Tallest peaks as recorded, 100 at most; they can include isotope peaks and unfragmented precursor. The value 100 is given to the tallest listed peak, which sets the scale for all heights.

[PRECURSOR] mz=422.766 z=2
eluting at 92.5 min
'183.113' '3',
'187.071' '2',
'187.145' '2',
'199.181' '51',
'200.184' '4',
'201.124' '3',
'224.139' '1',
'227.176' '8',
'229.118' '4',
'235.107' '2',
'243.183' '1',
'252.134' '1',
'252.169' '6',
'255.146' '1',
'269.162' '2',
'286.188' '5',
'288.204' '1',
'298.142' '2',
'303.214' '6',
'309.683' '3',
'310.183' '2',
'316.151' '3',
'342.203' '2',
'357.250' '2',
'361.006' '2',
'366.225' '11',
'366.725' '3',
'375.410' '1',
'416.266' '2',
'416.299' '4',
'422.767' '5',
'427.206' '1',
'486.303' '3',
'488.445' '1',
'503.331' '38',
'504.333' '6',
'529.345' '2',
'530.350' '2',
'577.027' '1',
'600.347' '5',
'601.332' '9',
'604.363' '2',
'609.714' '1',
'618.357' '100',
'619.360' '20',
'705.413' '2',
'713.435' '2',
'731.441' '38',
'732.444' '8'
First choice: LLDSIKR
Certainty: confident, 99%
Modified residues: none; Elemental formula: C37H69N11O11; Monoisotopic mass: 843.5178 Da; Share of listed intensity explained: 91%; Bond coverage: 5 of 6; Protein: inorganic diphosphatase (ppa, Q8KE67); Location: 125-131; Species: Chlorobaculum tepidum; Cleavage: one end was not made by the enzyme
Fragment assignments:
183.113  SI-H2O internal
199.181  a(2)
200.184  a(2) iso1
201.124  SI internal
227.176  b(2)
229.118  LD internal
252.169  y(4)++
286.188  y(2)-NH3
298.142  LDS-H2O internal
303.214  y(2)
309.683  y(5)++
310.183  y(5)++ iso1
316.151  LDS internal
342.203  b(3)
366.225  y(6)++
366.725  y(6)++ iso1
416.299  y(3)
422.767  prec++
486.303  y(4)-NH3
503.331  y(4)
504.333  y(4) iso1
600.347  y(5)-H2O
601.332  y(5)-NH3
618.357  y(5)
619.360  y(5) iso1
713.435  y(6)-H2O
731.441  y(6)
732.444  y(6) iso1

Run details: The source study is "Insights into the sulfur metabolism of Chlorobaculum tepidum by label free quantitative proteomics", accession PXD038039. The sample was sourced from Chlorobaculum tepidum TLS. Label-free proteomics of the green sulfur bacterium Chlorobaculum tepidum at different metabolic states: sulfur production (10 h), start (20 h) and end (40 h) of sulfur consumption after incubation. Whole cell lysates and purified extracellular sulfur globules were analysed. Conditions of this sample: material: whole cell lysate; time: 40 hours post incubation. The proteins were cleaved with trypsin. Fragment ions were generated by HCD.